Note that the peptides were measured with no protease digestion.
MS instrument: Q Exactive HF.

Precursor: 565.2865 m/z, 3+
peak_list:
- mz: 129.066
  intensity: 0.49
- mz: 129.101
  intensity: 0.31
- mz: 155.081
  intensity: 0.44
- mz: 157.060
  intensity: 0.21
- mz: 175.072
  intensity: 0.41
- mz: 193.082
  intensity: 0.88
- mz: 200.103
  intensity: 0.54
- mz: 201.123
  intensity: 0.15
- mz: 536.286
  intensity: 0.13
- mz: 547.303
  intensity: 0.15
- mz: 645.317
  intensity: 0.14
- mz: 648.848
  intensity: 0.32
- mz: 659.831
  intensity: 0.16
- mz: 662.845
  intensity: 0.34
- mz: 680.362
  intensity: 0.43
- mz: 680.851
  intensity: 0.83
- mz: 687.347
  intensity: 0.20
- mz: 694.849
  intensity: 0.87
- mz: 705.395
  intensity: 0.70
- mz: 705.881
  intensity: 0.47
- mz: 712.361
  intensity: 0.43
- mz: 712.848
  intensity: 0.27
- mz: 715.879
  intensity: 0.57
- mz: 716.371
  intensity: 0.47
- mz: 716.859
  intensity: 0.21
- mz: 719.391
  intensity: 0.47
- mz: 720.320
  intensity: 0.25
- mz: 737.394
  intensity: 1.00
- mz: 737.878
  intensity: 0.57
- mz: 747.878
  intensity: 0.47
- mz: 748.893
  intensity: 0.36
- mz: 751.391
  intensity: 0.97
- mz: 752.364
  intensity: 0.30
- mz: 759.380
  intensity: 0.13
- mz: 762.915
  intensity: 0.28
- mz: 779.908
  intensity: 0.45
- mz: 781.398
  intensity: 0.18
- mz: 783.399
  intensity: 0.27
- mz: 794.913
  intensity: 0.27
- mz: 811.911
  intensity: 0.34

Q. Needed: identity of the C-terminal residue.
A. It is serine (S).

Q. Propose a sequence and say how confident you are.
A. {"AGAAGSRM(ox)NFRPGVLSS": 0.90, "AGAAGSRMNFRP(ox)GVLSS": 0.10}

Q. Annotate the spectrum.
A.
- b2, 129.066
- y2-H2O, 175.072
- y2, 193.082
- b3, 200.103
- b13 2+, 645.317
- y13-CH4SO 2+, 680.362
- b14 2+, 694.849
- y13 2+, 712.361
- y14-CH4SO 2+, 715.879
- y14 2+, 747.878
- b15 2+, 751.391
- y16-CH4SO 2+, 779.908
- y15 2+, 783.399
- b16 2+, 794.913
- y16 2+, 811.911